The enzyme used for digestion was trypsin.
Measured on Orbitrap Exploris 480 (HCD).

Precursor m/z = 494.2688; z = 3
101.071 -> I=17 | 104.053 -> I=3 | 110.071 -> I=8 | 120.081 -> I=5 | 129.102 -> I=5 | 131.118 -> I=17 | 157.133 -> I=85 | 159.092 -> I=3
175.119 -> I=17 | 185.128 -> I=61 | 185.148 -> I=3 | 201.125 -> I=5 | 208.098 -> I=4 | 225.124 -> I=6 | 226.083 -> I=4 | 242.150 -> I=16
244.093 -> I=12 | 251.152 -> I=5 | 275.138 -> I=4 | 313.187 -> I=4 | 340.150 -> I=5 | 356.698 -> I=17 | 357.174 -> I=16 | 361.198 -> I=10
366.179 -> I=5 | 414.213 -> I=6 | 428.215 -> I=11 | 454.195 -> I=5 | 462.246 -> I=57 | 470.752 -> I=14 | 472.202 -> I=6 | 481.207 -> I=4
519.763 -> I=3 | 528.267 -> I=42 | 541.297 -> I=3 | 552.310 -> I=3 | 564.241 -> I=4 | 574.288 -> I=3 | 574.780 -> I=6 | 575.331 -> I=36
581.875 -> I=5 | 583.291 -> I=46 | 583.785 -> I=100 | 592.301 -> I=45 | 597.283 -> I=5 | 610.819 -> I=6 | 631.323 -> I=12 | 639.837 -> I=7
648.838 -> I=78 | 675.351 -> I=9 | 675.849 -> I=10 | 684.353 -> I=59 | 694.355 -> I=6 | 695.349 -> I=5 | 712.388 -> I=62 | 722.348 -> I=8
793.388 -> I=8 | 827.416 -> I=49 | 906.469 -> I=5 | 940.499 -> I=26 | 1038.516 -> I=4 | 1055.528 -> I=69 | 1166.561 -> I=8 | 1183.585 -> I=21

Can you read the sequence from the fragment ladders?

Precursor record: m/z 494.2688 | charge 3+ | neutral mass 1479.785 Da.

y series (read from the C-terminus; start 19.018, water plus a proton):
y1 175.119: +156.101 = R
y2 361.198: +186.079 = W
y3 462.246: +101.048 = T
y4 575.331: +113.085 = L/I
y5 712.388: +137.057 = H
y6 827.416: +115.028 = D
y7 940.499: +113.083 = L/I
y8 1055.528: +115.029 = D
y9 1183.585: +128.057 = Q
From: last y ion; to: whole peptide (MH+); difference: 297.21 = residues left unassigned

b series, N-terminal residue first, counted from a proton (1.007):
b2 185.128: +184.121 = a gap that may be A + L/I (this step gives no order)
b? 541.297: +356.169 = residues left unassigned
b? 906.469: +365.172 = residues left unassigned

Between the cleavages of b 185.128 and y 1183.585, by the precursor mass: 113.09 = L/I

Putting the steps together: <184.121>LQDLDHLTWR. This is not a full sequence. Leu and Ile weigh the same, so both are written L.

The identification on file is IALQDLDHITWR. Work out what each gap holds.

IA weighs 184.121, for the gap of 184.121.
Peptide mass: 1479.783 Da (calculated).

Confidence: 99%
Fragment matches: y9-NH3++ (583.785); a2 (157.133); y10++ (648.838); y8 (1055.528); y5 (712.388); b2 (185.128); y11++ (684.353); y3 (462.246); y6 (827.416); y9-H2O++ (583.291); y9++ (592.301); y8++ (528.267); y4 (575.331); y7 (940.499); y9 (1183.585); imm Q (101.071); y1 (175.119); y5++ (356.698); internal LQ (242.150); internal LQD (357.174); y7++ (470.752); internal QD (244.093); internal ALQD (428.215); y2 (361.198); y11-NH3++ (675.849); y11-H2O++ (675.351); y9-NH3 (1166.561); imm H (110.071); y10-H2O++ (639.837); y6++ (414.213); internal QDLD (472.202); b8 (906.469); internal LDH (366.179); internal HI (251.152); internal ALQ (313.187); internal DLDH (481.207); b5 (541.297); imm W (159.092)